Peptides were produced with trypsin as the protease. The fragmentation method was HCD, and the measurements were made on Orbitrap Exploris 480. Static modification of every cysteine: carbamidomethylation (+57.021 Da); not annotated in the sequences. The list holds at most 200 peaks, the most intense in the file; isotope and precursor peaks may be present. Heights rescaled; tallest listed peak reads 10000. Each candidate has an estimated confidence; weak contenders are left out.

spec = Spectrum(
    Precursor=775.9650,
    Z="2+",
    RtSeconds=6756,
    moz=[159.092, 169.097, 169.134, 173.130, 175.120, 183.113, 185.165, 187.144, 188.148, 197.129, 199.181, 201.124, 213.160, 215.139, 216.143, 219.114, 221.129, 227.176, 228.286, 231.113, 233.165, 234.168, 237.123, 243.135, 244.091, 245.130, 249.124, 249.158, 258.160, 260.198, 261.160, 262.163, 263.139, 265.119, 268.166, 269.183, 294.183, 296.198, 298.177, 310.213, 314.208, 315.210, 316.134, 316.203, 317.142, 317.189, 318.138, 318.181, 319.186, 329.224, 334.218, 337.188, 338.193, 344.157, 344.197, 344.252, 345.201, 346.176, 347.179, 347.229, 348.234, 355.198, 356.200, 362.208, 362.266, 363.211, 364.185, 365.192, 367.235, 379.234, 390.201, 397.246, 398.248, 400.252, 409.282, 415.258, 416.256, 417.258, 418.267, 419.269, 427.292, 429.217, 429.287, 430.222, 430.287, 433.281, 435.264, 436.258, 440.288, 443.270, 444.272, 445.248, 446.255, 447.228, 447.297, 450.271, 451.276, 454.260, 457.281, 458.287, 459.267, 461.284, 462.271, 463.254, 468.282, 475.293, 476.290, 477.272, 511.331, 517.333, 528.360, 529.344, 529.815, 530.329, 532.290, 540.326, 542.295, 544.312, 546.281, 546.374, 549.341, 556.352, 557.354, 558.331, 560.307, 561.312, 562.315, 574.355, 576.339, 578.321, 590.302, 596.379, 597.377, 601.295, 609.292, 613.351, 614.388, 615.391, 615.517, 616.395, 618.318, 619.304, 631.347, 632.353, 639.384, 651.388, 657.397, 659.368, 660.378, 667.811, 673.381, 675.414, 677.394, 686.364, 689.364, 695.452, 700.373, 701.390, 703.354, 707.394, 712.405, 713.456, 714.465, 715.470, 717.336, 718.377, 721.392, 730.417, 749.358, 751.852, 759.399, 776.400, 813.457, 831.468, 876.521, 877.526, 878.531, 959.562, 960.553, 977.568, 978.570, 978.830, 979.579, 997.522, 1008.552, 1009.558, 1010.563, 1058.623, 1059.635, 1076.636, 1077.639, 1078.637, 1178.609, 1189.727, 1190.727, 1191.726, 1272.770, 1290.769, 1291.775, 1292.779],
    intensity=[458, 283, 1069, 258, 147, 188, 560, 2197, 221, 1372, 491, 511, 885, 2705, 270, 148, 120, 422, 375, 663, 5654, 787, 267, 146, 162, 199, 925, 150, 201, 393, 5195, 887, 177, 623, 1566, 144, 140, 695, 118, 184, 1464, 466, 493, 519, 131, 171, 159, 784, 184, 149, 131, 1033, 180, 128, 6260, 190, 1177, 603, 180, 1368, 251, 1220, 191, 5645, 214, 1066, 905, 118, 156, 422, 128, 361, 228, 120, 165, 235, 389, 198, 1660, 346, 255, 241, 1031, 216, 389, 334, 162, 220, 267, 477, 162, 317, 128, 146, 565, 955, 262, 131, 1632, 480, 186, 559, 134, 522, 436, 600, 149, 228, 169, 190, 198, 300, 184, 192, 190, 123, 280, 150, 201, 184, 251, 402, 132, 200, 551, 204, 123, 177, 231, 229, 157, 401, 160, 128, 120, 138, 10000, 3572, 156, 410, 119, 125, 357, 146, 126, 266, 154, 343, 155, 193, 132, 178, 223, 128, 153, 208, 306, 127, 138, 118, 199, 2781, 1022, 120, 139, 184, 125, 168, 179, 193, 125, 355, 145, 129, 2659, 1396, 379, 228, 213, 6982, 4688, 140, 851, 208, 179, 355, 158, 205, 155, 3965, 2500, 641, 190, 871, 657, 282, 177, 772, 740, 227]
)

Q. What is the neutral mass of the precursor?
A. Taking the proton mass 1.00728 off the m/z and then multiplying by 2 gives 1549.915 Da.

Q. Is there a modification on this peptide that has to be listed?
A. No, nothing to report.

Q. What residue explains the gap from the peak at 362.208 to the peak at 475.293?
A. Here the gap is 113.085, a match for leucine or isoleucine (L/I) with its residue mass of 113.084.

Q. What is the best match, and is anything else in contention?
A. LFTLVTYVPVASIK
Match probability: 0.99

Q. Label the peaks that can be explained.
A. 260.198 [y2 +IK], 347.229 [y3 +S], 418.267 [y4 +A], 517.333 [y5 +V], 614.388 [y6 +P], 713.456 [y7 +V], 876.521 [y8 +Y], 977.568 [y9 +T], 1076.636 [y10 +V], 1189.727 [y11 +L], 1290.769 [y12 +T], 261.160 [b2 +LF], 362.208 [b3 +T], 475.293 [b4 +L], 574.355 [b5 +V], 675.414 [b6 +T], 400.252 [y4-H2O], 596.379 [y6-H2O], 695.452 [y7-H2O], 959.562 [y9-H2O], 1058.623 [y10-H2O], 529.815 [y10-H2O^2+], 344.197 [b3-H2O], 457.281 [b4-H2O], 556.352 [b5-H2O], 657.397 [b6-H2O], 233.165 [a2], 447.297 [a4], 169.134 [int(VP-CO)], 173.130 [int(VT-CO)], 183.113 [int(VT-H2O)], 185.165 [int(LV-CO)], 187.144 [int(TL-CO)], 197.129 [int(VP)], 201.124 [int(VT)], 213.160 [int(LV)], 215.139 [int(TL)], 221.129 [int(FT-CO)], 231.113 [int(FT-H2O)], 237.123 [int(TY-CO)], 249.124 [int(FT)], 263.139 [int(YV)], 265.119 [int(TY)], 268.166 [int(PVA)], 296.198 [int(VPV)], 314.208 [int(TLV)], 346.176 [int(VTY-H2O)], 355.198 [int(PVAS)], 364.185 [int(VTY)], 367.235 [int(VPVA)], 415.258 [int(TLVT)], 463.254 [int(VTYV)], 468.282 [int(PVASI)], 477.272 [int(LVTY)], 188.148 [int(TL-CO) 13C], 216.143 [int(TL) 13C], 234.168 [a2 13C], 262.163 [b2 13C], 315.210 [int(TLV) 13C], 345.201 [b3-H2O 13C], 347.179 [int(VTY-H2O) 13C], 348.234 [y3 13C], 356.200 [int(PVAS) 13C], 363.211 [b3 13C], 365.192 [int(VTY) 13C], 419.269 [y4 13C], 458.287 [b4-H2O 13C], 557.354 [b5-H2O 13C], 597.377 [y6-H2O 13C], 615.391 [y6 13C], 616.395 [y6 13C2], 714.465 [y7 13C], 715.470 [y7 13C2], 877.526 [y8 13C], 878.531 [y8 13C2], 978.570 [y9 13C], 979.579 [y9 13C2], 1059.635 [y10-H2O 13C], 1077.639 [y10 13C], 1078.637 [y10 13C2], 1190.727 [y11 13C], 1191.726 [y11 13C2], 1291.775 [y12 13C], 1292.779 [y12 13C2]

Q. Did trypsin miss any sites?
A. No missed sites.

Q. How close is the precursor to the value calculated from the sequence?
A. Taking 775.9633 as the calculated m/z, the error equals +2.2 ppm.

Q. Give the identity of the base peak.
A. The ion y6 gives the peak at m/z 614.388; it corresponds to the last 6 residues (PVASIK), charge 1+.